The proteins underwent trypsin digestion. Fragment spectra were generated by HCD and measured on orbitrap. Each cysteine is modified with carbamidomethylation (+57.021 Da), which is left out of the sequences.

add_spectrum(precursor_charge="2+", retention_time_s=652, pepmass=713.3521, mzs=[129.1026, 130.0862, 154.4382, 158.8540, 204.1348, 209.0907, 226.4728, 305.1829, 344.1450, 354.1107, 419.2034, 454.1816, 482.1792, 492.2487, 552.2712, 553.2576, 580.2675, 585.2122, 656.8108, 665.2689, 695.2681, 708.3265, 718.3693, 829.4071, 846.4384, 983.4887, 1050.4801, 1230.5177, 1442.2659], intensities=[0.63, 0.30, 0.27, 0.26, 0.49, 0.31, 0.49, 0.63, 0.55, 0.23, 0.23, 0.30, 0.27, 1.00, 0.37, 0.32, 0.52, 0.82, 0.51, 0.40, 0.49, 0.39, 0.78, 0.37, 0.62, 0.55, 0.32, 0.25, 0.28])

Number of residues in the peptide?
14 amino acid residues.

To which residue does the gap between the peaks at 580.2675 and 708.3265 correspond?
Between the peaks lies a gap of 128.0590, matching glutamine (Q), for which the residue mass is 128.0586.

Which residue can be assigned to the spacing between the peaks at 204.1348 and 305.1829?
Subtraction gives 101.0481, which matches the residue mass of threonine (T) (101.0477).

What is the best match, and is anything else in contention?
IDDVHQGEGVATGK (0.99)

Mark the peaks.
129.1026: y1-18
130.0862: y1-17
204.1348: y2
305.1829: y3
344.1450: b3
492.2487: y10^2
580.2675: b5
656.8108: y13^2
708.3265: b6
718.3693: y8
829.4071: y9-17
846.4384: y9
983.4887: y10
1050.4801: b10